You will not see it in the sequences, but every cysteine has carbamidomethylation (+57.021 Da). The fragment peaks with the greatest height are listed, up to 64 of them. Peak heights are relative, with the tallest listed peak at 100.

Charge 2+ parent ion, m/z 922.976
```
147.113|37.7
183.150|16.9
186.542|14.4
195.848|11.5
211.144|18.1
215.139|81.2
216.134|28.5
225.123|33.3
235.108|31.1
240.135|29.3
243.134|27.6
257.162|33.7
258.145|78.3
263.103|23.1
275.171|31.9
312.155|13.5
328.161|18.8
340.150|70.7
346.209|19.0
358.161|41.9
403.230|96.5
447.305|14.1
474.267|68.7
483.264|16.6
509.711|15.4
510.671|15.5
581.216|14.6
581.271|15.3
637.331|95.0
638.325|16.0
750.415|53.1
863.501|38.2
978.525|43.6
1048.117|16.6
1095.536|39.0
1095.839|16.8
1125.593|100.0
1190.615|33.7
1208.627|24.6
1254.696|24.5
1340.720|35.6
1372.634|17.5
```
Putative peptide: ELDFSKFDLIYAGAQK, 0.99
Mods: none
Formula: C86H129N19O26
Intensity explained: 81%
Bond coverage: 13 of 15
Neutral mass: 1843.937 Da
Marked peaks:
1125.593 y10
403.230 y4
637.331 y6
215.139 a2
258.145 y2-NH3
340.150 b3-H2O
474.267 y5
750.415 y7
978.525 y9
358.161 b3
1095.536 b9
863.501 y8
147.113 y1
1340.720 y12
257.162 y2-H2O
1190.615 b10-H2O
225.123 b2-H2O
275.171 y2
235.108 int. FS
216.134 int. SK
243.134 b2
1208.627 b10
263.103 int. DF
346.209 y3
328.161 int. AGAQ

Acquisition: Biological source: Flavobacterium johnsoniae UW101. Sample details: strain: UW101; extract: SDS-PAGE gel bands, trypsin digest. Protease used: trypsin. The mass spectrometer used for acquisition was Orbitrap Fusion Lumos.